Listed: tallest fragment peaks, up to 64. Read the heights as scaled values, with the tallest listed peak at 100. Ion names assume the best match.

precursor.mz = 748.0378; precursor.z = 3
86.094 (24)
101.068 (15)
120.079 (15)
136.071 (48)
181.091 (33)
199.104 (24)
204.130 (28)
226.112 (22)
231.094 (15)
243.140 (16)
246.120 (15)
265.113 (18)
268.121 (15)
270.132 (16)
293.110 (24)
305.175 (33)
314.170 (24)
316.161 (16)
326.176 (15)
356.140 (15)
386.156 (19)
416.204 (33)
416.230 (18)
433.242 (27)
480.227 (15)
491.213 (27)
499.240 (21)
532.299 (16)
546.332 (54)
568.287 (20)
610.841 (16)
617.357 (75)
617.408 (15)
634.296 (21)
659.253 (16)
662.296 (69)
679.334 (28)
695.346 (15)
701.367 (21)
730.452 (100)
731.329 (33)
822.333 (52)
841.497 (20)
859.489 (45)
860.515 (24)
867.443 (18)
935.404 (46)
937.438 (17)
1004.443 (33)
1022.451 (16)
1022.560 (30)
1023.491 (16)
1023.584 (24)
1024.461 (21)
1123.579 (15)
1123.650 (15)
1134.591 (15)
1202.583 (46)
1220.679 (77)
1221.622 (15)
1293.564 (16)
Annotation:
433.24 → y4+
546.33 → y5+ +L
617.36 → y6+ +A
730.45 → y7+ +L
859.49 → y8+ +E
1022.56 → y9+ +Y
1123.58 → y10+ +T
1220.68 → y11+ +P
610.84 → y11++
662.30 → b5+
822.33 → b6+ +C(cam)
935.40 → b7+ +L
1022.45 → b8+ +S
841.50 → y8-H2O+
1004.44 → b8-H2O+
491.21 → internal PTYE
499.24 → internal PQC(cam)L
86.09 → imm. L/I
Candidate: YPQC(cam)LC(cam)LSPTYELALQTGK
Probability: 0.99
Mods: carbamidomethylation on C4 and carbamidomethylation on C6
Calculated monoisotopic mass: 2241.0810 Da

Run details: Sampled organism(s): Homo sapiens. Digestion protease: trypsin. Spectra were acquired on TripleTOF 5600.